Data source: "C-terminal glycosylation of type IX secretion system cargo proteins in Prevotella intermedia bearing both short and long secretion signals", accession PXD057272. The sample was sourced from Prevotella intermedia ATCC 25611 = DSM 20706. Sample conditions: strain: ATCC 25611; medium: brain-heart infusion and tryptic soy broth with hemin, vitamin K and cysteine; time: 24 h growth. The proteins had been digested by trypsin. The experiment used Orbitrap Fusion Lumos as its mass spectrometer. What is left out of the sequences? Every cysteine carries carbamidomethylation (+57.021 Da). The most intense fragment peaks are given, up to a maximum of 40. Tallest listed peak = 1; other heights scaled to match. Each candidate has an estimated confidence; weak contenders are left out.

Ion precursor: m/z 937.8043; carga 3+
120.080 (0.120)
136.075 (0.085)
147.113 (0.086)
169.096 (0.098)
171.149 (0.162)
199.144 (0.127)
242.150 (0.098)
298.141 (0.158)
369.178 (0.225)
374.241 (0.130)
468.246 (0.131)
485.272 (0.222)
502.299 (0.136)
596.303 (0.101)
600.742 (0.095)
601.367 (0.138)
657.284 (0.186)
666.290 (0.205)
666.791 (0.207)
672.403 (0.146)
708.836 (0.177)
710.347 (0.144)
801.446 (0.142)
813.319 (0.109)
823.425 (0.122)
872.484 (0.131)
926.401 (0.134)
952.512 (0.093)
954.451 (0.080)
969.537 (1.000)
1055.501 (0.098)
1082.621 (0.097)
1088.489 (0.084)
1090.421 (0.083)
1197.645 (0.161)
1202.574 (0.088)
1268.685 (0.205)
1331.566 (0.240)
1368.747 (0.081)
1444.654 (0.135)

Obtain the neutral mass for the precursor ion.
By the relation M = (m/z − 1.00728) × 3, M is 2810.391 Da.

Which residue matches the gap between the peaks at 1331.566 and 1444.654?
It works out to 113.088, which fits leucine or isoleucine (L/I) (residue mass 113.084).

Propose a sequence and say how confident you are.
LQM[Oxidation]N[Deamidated]GHDIFGGSGIVADLPAEAVQNIK
Match confidence: 85%
Runners-up: LQMN[Deamidated]GH[Oxidation]DIFGGSGIVADLPAEAVQNIK - 5%
The fragments leave the site open.

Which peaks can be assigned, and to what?
120.080: imm F; 147.113: y1; 169.096: internal PA; 242.150: b2; 298.141: internal PAE; 369.178: internal PAEA; 374.241: y3; 468.246: internal PAEAV; 485.272: y9++; 502.299: y4; 596.303: internal PAEAVQ; 601.367: y5; 657.284: b13-H2O++; 666.290: b13++; 666.791: b13++ 13C; 672.403: y6; 801.446: y7; 813.319: b7; 872.484: y8; 926.401: b8; 952.512: y9-NH3; 969.537: y9; 1082.621: y10; 1197.645: y11; 1268.685: y12; 1331.566: b13; 1444.654: b14

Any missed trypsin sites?
No site was missed.

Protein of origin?
Uncharacterized protein (PIOMA14_I_1602, A0A0S3UL61), residues 179 to 205; it is shared, with other genes numbering 11.

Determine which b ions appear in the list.
b2, b7, b8, b13 and b14.

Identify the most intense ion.
Ion: y9. m/z: 969.537. Corresponds to the last 9 residues (PAEAVQNIK), charge 1+.